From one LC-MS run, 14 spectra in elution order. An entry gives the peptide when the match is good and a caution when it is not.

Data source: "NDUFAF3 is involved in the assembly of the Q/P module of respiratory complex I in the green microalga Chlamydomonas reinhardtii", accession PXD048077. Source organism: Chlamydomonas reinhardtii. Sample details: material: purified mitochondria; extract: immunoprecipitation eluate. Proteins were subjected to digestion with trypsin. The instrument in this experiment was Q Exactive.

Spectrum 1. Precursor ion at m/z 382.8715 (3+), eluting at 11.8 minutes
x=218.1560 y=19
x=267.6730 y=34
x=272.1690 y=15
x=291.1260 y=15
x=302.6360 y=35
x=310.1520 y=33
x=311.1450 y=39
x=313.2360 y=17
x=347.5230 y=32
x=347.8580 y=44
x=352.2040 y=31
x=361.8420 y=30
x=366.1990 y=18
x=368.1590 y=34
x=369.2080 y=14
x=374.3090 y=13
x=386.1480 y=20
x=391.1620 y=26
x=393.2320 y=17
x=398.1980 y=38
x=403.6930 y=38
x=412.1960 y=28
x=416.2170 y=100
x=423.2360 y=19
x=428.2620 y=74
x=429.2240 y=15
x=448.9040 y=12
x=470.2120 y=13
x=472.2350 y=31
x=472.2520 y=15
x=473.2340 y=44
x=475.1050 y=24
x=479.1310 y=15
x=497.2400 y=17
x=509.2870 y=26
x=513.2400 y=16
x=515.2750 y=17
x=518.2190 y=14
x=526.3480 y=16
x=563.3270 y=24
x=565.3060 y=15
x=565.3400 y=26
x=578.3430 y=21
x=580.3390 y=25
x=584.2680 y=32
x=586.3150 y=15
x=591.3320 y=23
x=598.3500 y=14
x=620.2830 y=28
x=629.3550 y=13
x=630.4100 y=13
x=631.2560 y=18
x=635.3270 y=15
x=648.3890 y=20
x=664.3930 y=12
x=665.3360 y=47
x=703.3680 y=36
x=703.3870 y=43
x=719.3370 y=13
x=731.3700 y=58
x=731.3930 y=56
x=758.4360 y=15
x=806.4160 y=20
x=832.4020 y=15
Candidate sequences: no peptide assigned
Neutral mass: 1145.593 Da

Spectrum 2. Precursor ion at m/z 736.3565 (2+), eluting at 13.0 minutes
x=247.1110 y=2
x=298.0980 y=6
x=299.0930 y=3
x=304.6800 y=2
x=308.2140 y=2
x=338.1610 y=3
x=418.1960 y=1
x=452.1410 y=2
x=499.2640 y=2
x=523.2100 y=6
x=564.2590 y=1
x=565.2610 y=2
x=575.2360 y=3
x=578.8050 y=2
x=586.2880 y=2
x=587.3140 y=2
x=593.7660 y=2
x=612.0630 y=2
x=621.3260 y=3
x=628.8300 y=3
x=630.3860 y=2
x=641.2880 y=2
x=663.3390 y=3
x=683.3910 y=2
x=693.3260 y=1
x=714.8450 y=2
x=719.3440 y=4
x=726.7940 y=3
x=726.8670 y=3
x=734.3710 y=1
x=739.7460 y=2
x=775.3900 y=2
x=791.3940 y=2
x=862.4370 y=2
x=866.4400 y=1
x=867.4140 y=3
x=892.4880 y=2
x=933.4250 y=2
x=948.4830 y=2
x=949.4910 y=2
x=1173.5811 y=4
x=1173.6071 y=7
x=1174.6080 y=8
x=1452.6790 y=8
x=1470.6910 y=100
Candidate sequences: {"C(+57.02)HPQTIAVC(+57.02)QTR via the M+1 peak": "leaning"}
Neutral mass: 1470.698 Da (M+1 peak)
Peak assignments:
- precursor+, 1470.6910
- y10+ M+1, 1174.6080
- y10+, 1173.6071
- b2+, 298.0980
- b4+, 523.2100
- y4+ M+1, 565.2610
- y10++, 587.3140
- y6+, 734.3710
- y4+, 564.2590

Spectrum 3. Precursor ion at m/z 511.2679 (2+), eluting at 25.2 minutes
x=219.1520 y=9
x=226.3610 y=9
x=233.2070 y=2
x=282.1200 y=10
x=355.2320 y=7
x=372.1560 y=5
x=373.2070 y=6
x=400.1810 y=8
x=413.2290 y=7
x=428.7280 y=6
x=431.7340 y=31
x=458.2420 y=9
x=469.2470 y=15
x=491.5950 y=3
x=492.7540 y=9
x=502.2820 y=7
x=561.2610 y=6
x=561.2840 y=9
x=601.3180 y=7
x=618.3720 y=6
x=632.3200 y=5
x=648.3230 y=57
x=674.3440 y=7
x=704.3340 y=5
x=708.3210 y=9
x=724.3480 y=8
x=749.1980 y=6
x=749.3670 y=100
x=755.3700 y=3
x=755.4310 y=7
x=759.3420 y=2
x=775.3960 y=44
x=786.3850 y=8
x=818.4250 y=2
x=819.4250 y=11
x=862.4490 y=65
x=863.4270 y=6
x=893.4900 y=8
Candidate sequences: {"SALTSALDDK via the M+1 peak": "leaning"}
Neutral mass: 1020.521 Da (M+1 peak)
Peak assignments:
- y7+, 749.3670
- y8+, 862.4490
- y6+, 648.3230
- y8++, 431.7340
- y9-H2O++, 458.2420
- y5+, 561.2840
- b4+, 373.2070

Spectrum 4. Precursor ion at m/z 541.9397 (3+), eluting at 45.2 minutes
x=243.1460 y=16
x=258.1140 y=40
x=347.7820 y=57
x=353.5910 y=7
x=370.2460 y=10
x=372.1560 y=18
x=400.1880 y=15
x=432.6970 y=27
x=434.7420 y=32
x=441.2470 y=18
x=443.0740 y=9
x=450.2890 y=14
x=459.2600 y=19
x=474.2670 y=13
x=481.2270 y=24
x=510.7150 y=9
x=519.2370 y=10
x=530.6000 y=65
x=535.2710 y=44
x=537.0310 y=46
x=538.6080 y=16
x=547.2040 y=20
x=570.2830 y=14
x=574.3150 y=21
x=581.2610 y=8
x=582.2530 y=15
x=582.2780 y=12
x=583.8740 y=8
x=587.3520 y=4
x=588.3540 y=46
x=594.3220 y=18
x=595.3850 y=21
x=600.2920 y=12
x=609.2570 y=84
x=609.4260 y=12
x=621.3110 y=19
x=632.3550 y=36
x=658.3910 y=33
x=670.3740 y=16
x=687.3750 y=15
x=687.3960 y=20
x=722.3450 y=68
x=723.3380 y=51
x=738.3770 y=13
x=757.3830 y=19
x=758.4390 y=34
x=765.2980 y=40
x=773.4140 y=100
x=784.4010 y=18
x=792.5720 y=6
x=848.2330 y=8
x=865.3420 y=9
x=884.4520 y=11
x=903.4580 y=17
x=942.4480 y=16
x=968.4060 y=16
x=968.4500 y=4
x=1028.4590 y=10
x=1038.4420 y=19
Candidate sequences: {"NKLNDLEDALQQAK with an aluminium ion in place of three protons (+23.958 Da); the site is not settled": "fairly confident"}
Taxon: Homo sapiens; Neutral mass: 1622.797 Da
Peak assignments:
- y7+, 773.4140
- b5+, 609.2570
- b6+, 722.3450
- y6+, 658.3910
- int(ALQQ), 441.2470
- b2+, 243.1460
- y4+, 474.2670
- y8-H2O+, 884.4520
- b9++, 519.2370
- b9-NH3++, 510.7150
- a5+, 581.2610
- y5+, 587.3520

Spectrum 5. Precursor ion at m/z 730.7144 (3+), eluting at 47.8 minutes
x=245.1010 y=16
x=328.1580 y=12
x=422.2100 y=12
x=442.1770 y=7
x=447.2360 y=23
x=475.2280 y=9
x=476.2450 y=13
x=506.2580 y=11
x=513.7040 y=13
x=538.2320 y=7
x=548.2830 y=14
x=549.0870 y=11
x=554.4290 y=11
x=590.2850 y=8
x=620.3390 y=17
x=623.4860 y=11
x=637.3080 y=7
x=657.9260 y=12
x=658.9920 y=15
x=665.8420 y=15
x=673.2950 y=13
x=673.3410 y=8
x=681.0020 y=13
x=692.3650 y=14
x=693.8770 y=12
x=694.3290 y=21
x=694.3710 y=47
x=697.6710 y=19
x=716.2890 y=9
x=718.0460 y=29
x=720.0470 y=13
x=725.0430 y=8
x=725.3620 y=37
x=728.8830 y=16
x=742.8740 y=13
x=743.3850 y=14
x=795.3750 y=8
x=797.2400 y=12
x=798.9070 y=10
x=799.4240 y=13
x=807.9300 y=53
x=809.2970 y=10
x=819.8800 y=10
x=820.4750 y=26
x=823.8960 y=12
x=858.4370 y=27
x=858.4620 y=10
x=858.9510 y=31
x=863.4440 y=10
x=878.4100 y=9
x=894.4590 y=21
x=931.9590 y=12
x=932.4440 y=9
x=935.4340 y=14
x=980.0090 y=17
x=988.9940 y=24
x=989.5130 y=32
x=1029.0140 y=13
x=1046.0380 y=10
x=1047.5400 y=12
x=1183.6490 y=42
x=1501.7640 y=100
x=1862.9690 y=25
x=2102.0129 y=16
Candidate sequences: {"VNNFTLN(+0.98)FGPQHPAAHGVLR": "leaning", "VNNFTLNFGPQ(+0.98)HPAAHGVLR": "doubtful"}
Taxon: Chlamydomonas reinhardtii; Neutral mass: 2189.121 Da
Peak assignments (best match):
- y14+, 1501.7640
- y15++, 807.9300
- b13-H2O++, 725.3620
- y8+, 820.4750
- y17+, 1862.9690
- y18++, 988.9940
- a4+, 447.2360
- y12++, 620.3390
- y18-H2O++, 980.0090
- y14-NH3++, 742.8740
- y15-NH3++, 799.4240
- b3+, 328.1580
- y13++, 693.8770
- y16++, 858.4620
- y19++, 1046.0380
- b4+, 475.2280
- precursor-NH3+++, 725.0430

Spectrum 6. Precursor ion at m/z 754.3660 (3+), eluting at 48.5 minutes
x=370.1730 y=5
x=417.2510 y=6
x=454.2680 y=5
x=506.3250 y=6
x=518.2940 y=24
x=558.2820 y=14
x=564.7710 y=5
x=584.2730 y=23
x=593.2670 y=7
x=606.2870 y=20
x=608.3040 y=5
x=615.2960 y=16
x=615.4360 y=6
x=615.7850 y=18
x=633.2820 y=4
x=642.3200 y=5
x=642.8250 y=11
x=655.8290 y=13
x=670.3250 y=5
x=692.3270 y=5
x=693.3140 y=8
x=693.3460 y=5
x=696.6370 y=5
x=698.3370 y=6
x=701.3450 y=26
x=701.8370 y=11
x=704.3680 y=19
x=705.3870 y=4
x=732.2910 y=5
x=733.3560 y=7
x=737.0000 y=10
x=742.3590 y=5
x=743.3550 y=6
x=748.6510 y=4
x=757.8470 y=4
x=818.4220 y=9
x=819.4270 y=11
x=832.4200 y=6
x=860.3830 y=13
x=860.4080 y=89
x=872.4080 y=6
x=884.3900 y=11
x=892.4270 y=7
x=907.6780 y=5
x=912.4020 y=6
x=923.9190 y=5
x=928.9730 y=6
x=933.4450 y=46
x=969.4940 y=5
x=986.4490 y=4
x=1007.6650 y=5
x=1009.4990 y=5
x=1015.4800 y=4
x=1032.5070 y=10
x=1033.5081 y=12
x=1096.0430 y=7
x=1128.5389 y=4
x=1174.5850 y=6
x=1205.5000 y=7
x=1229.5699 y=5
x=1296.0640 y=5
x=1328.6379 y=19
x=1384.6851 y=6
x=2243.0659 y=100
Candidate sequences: {"AGDYKPEVPGNTVDNWTELR": "fairly confident"}
Chemical formula: C99H149N27O34; Taxon: Chlamydomonas reinhardtii; Neutral mass: 2260.076 Da
Peak assignments:
- b8+, 860.4080
- y7+, 933.4450
- y12++, 701.3450
- y4+, 518.2940
- int(PGNTVD), 584.2730
- b12-H2O++, 606.2870
- b13+, 1328.6379
- y5+, 704.3680
- y10-NH3++, 615.7850
- b12++, 615.2960
- y9-H2O++, 558.2820
- b13-H2O++, 655.8290
- y8+ M+1, 1033.5081
- y8+, 1032.5070
- y6+, 818.4220
- y3+, 417.2510
- b16++, 872.4080
- a8+, 832.4200
- y12-H2O++, 692.3270
- b11++, 564.7710
- y17++, 1009.4990
- b12+, 1229.5699
- int(KPEV), 454.2680
- y13-NH3++, 742.3590
- int(PGNT), 370.1730
- y8-NH3+, 1015.4800
- b11+, 1128.5389

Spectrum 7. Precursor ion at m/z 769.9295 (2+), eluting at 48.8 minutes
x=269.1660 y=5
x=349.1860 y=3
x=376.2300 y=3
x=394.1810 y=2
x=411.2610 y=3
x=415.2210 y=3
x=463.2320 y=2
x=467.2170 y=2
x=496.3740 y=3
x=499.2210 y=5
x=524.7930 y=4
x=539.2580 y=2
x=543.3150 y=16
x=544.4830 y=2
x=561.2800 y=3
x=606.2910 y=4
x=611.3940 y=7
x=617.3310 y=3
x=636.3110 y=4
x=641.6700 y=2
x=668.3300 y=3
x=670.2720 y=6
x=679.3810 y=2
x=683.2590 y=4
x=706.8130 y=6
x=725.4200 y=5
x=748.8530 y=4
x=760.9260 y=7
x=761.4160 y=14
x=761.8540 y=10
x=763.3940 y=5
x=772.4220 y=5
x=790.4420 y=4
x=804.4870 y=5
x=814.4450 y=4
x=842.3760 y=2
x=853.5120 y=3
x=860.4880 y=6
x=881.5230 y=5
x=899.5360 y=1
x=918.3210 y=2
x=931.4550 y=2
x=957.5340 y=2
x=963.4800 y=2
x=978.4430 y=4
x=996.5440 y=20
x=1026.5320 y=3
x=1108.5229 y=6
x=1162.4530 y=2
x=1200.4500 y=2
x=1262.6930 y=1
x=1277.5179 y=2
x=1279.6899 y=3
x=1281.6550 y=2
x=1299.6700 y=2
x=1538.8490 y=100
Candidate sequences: unidentified
Neutral mass: 1537.844 Da

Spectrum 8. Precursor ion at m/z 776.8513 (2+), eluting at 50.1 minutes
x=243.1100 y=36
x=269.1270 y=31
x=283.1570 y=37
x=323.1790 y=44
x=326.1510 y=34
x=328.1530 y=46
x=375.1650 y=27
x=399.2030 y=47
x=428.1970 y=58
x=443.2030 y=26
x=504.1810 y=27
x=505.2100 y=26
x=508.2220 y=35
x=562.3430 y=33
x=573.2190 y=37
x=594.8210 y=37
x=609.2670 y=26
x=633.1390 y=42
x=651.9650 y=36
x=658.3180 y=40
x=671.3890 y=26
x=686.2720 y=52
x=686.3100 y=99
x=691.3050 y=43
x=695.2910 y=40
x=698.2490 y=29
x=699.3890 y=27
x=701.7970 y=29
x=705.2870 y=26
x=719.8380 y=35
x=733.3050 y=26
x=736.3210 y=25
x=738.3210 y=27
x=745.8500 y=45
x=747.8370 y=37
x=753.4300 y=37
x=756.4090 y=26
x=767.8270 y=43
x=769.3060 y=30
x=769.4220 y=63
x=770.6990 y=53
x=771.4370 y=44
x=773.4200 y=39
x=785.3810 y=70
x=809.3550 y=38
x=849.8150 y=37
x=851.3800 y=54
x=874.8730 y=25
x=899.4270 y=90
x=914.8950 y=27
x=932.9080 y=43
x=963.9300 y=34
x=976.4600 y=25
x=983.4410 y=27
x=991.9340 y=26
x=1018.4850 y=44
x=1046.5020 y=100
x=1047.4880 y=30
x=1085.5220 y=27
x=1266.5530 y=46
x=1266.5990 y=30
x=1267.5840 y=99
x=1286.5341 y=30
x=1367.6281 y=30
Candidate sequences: {"NATGYFNVLN(-17.03)DEGR": "leaning"}
Neutral mass: 1551.688 Da
Peak assignments:
- y9+, 1046.5020
- y6+, 686.3100
- y8+, 899.4270
- y7+, 785.3810
- y11+, 1266.5530
- y5+, 573.2190
- y13++, 719.8380
- b4-H2O+, 326.1510
- b3-H2O+, 269.1270
- y12+, 1367.6281

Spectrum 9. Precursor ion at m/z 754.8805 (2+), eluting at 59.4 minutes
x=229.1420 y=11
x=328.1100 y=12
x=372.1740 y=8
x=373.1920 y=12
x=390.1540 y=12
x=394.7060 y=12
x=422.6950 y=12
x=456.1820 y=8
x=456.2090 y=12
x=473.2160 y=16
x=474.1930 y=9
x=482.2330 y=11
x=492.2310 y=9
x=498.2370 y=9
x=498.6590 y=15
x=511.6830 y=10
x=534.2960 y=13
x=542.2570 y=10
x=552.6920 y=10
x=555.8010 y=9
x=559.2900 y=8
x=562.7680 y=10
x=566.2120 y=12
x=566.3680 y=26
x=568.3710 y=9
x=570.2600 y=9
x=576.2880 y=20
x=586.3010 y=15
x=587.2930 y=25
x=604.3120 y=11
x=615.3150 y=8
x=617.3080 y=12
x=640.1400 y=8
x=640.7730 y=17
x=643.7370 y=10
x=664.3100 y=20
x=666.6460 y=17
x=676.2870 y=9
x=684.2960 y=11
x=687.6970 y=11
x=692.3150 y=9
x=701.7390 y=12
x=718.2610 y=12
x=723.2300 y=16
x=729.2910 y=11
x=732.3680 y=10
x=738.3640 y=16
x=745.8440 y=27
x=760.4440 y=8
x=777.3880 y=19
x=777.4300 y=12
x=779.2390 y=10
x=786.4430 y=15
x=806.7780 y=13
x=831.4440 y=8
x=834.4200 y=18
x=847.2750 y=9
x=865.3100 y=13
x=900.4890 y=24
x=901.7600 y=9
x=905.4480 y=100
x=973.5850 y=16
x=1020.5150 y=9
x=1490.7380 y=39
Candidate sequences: {"QFNTIAGLMEGTAR": "fairly confident"}
Chemical formula: C64H105N19O21S; Neutral mass: 1507.746 Da
Peak assignments:
- y9+, 905.4480
- b5-NH3+, 587.2930
- y6+, 664.3100
- y7+, 777.3880
- y8+, 834.4200
- b4-H2O+, 473.2160
- b5-H2O+, 586.3010
- y12++, 617.3080
- int(AGLM), 373.1920
- b5+, 604.3120
- b7+, 732.3680
- b4-NH3+, 474.1930
- b3-H2O+, 372.1740

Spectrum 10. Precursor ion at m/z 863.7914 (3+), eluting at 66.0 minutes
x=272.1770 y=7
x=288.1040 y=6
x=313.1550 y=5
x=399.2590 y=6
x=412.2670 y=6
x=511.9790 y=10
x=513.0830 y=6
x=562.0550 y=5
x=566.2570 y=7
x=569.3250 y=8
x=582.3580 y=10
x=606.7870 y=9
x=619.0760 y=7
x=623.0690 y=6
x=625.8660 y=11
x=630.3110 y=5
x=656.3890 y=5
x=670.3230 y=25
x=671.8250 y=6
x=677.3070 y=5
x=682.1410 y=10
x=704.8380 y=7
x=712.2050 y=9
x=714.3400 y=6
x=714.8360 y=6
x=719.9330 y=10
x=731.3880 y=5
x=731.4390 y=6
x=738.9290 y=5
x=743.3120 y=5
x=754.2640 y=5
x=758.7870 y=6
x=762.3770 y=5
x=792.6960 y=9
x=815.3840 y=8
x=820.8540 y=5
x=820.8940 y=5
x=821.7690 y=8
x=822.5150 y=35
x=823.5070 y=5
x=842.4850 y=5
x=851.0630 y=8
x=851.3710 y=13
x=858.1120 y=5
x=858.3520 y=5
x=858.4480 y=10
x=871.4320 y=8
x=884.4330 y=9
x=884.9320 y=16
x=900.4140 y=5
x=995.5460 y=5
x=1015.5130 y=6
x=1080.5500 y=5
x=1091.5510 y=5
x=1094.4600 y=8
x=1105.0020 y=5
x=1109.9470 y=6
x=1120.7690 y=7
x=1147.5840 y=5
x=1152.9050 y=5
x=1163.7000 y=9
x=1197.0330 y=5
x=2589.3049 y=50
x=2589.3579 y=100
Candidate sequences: {"GAPAGSHDHPTTPLSPIMPGIVAIPR": "tentative"}
Neutral mass: 2588.352 Da
Peak assignments:
- precursor+, 2589.3579
- y8+, 822.5150
- b14++, 670.3230
- b18++ M+1, 884.9320
- y12++, 625.8660
- y11++, 582.3580
- precursor-NH3+++ M+1, 858.4480
- b18++, 884.4330
- y11+, 1163.7000
- b15-H2O++, 704.8380
- y2+, 272.1770
- b16++, 762.3770
- precursor-NH3+++, 858.1120

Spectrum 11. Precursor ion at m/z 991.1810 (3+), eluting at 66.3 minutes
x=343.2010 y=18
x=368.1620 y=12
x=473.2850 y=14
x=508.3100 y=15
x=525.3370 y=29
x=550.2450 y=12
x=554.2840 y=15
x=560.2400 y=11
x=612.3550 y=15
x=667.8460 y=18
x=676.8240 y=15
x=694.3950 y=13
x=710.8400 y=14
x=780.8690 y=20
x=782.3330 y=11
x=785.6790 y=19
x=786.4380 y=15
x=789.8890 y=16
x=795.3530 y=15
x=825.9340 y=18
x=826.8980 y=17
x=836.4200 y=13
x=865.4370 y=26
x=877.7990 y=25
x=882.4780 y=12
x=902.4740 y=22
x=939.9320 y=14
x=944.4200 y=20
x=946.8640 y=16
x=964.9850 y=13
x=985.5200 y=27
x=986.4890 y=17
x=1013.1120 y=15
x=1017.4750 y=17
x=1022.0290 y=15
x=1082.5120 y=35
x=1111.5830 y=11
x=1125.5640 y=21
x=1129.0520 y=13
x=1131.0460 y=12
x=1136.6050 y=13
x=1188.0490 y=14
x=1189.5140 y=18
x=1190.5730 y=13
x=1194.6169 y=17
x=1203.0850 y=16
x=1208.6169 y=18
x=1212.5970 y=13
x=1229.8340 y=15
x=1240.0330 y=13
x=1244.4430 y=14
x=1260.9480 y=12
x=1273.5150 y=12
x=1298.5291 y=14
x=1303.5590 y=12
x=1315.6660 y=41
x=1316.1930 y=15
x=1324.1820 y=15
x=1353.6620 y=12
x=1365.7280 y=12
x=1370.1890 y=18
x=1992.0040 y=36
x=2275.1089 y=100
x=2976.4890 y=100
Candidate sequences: {"LLAQVDGAGGGGGAGGGGPEAQQQQLLQLQPV": "tentative"}
Neutral mass: 2970.521 Da
Peak assignments:
- b26+, 2275.1089
- b5+, 525.3370
- precursor-NH3+++, 985.5200
- b10-NH3+, 865.4370
- y3+, 343.2010
- b5-NH3+, 508.3100
- b10+, 882.4780

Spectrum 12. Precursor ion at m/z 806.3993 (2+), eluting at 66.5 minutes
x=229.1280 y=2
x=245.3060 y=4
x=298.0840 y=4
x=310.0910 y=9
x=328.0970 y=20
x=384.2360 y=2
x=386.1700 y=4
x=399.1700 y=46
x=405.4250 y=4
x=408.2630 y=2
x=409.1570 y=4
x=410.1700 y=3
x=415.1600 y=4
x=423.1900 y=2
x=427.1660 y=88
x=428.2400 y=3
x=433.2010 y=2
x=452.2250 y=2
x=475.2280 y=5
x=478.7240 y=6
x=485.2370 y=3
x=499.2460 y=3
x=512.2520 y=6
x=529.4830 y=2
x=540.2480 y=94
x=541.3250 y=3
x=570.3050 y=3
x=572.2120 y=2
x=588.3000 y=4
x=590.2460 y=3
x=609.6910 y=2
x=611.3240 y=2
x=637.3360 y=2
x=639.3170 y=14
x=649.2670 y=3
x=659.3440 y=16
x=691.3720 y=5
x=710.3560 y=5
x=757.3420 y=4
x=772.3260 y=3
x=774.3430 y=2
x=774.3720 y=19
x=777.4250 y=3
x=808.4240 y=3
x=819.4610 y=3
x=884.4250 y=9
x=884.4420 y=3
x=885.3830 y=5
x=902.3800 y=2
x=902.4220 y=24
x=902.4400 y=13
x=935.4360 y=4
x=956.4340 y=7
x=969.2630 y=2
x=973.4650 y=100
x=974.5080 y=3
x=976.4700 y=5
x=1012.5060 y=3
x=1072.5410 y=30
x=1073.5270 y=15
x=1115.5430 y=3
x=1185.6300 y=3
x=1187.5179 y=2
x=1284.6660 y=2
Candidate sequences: {"C(+39.99)SPVLVAQDAINDAR": "leaning"}
Neutral mass: 1610.784 Da
Peak assignments:
- y9+, 973.4650
- b5+, 540.2480
- b4+, 427.1660
- a4+, 399.1700
- y10+, 1072.5410
- b3+, 328.0970
- y7+, 774.3720
- y6+, 659.3440
- b6+, 639.3170
- y8+, 902.4400
- y8-H2O+, 884.4250
- b3-H2O+, 310.0910
- y9-NH3+, 956.4340
- a5+, 512.2520
- y9-NH3++, 478.7240
- y4+, 475.2280
- b7+, 710.3560
- y13++, 691.3720
- int(AQDA), 386.1700
- b4-H2O+, 409.1570
- y5+, 588.3000
- y7-NH3+, 757.3420
- b9-H2O+, 935.4360
- y11+, 1185.6300
- y5-H2O+, 570.3050
- a6+, 611.3240
- y2-NH3+, 229.1280
- y12+, 1284.6660

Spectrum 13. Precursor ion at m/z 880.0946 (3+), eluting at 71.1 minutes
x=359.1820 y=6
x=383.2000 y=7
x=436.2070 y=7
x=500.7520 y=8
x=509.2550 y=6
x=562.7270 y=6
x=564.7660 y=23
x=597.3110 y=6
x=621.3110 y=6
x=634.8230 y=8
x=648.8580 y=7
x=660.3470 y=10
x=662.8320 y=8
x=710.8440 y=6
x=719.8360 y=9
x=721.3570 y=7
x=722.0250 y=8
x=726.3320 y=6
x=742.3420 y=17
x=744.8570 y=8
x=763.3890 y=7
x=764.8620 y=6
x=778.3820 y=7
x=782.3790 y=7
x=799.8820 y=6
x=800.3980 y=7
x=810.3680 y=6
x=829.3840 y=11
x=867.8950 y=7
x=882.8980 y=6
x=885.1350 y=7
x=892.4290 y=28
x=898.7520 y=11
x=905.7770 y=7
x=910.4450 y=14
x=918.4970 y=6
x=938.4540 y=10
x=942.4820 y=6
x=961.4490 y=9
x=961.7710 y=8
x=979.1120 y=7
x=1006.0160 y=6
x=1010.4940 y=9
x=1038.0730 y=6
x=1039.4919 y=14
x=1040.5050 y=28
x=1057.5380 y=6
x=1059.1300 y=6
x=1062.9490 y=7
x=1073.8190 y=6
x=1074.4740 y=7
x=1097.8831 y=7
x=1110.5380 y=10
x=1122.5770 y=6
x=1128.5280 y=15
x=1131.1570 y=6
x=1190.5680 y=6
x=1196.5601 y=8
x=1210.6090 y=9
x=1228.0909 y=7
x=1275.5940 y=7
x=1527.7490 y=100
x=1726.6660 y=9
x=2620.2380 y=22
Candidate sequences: {"AYHEQLSVAEITN(+0.98)AAFEPASMMVK": "tentative", "AYHEQLSVAEITNAAFEPASMMVK via the M+1 peak": "doubtful"}
Neutral mass: 2637.262 Da
Peak assignments (best match):
- y8+, 892.4290
- b10++, 564.7660
- b6+, 742.3420
- b10+, 1128.5280
- b8-H2O+, 910.4450
- y9+, 1039.4919
- b7+, 829.3840
- b17++, 938.4540
- y10+, 1110.5380
- b12-H2O++, 662.8320
- b15++, 800.3980
- y23-NH3++, 1275.5940
- y7+, 763.3890
- b14++, 764.8620
- b11++, 621.3110

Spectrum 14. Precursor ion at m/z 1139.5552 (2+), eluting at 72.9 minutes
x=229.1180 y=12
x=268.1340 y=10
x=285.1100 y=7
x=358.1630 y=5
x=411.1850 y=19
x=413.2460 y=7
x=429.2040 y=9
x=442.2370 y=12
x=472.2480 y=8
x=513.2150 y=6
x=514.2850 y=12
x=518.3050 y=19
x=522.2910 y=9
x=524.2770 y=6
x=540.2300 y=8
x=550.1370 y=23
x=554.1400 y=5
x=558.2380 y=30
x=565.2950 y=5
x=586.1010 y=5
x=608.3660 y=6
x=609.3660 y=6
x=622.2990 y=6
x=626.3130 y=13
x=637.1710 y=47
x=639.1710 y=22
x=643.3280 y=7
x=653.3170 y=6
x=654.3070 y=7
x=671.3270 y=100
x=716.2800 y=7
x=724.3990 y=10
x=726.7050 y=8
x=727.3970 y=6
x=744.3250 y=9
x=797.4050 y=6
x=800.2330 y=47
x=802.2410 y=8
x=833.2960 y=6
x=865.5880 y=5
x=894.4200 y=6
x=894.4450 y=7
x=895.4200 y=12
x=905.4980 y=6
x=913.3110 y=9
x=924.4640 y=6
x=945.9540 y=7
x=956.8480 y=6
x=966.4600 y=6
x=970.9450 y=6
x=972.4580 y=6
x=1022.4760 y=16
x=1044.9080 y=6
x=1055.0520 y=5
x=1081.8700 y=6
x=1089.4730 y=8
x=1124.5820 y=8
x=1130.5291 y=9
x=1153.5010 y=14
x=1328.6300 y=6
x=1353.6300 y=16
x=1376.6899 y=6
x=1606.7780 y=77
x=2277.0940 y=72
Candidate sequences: {"EALDLEPGVSLMGATC(+57.02)DPFVR via the M+1 peak": "fairly confident"}
Chemical formula: C98H157N25O33S2; Taxon: Chlamydomonas reinhardtii; Neutral mass: 2277.096 Da (M+1 peak)
Peak assignments:
- b6+, 671.3270
- y15+, 1606.7780
- precursor+, 2277.0940
- y4+, 518.3050
- b4-H2O+, 411.1850
- y12+, 1353.6300
- y9+, 1022.4760
- y10+, 1153.5010
- y7+ M+1, 895.4200
- precursor-NH3++, 1130.5291
- b4+, 429.2040
- b11+, 1124.5820
- a6+, 643.3280
- b5-H2O+, 524.2770
- b6-H2O+, 653.3170
- b9+, 924.4640
- y7+, 894.4200
- int(DLE), 358.1630